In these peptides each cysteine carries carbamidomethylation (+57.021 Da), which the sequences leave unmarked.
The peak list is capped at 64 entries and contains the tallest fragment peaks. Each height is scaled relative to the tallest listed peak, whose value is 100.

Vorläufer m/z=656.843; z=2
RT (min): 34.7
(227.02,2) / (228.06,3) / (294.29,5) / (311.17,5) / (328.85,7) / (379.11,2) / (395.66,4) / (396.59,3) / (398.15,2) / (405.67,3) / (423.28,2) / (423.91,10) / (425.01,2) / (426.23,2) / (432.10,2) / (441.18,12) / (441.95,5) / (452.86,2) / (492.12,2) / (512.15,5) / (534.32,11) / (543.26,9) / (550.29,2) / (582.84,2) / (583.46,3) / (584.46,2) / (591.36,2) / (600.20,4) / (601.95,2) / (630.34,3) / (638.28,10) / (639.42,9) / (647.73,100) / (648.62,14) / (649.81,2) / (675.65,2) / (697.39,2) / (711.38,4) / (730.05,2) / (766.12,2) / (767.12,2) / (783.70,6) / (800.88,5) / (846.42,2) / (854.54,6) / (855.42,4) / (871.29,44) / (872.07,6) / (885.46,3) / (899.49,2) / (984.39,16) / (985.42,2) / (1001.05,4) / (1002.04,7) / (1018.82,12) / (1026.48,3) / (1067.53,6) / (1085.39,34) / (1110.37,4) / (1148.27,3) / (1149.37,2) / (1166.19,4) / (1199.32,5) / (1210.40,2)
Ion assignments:
| m/z | ion |
|---|---|
| 441.18 | y3 |
| 512.15 | y4 |
| 711.38 | y6 |
| 871.29 | y7 |
| 984.39 | y8 |
| 1085.39 | y9 |
| 543.26 | y9^2 |
| 1199.32 | y10 |
| 600.20 | y10^2 |
| 228.06 | b2 |
| 328.85 | b3 |
| 1067.53 | y9-H2O |
| 534.32 | y9-H2O^2 |
| 311.17 | b3-H2O |
| 423.91 | b4-H2O or y3-NH3 |
| 647.73 | parent-H2O^2 |
| 985.42 | y8 isotope |
Sequence: INTICQAAFFK
Confidence: almost certain, 99%
Other contenders: nothing close
Chemical formula: C60H93N15O16S; Monoisotopic mass: 1311.6645 Da; Explained intensity: 62%; Bond coverage: 7 of 10; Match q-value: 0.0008; From protein: Pyruvate-ferredoxin/flavodoxin oxidoreductase (C8U37_108128, A0A2T5IL92); Protein positions: 559-569; Observed mass: 1311.671 Da; Order not fixed by the main ion series: Q6-A7, F9-K11

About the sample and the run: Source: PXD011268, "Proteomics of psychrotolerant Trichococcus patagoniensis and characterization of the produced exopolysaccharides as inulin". Organism: Trichococcus patagoniensis. Experimental condition: strain: DSM 18806T; material: cells; treatment: growth at 0 °C; extract: French press lysate, in-gel tryptic digest; fraction: gel slice a. Digested with trypsin. Note that the data were acquired on LTQ Orbitrap with CID fragmentation. Fragments were measured at unit resolution, so match them within 0.5 m/z.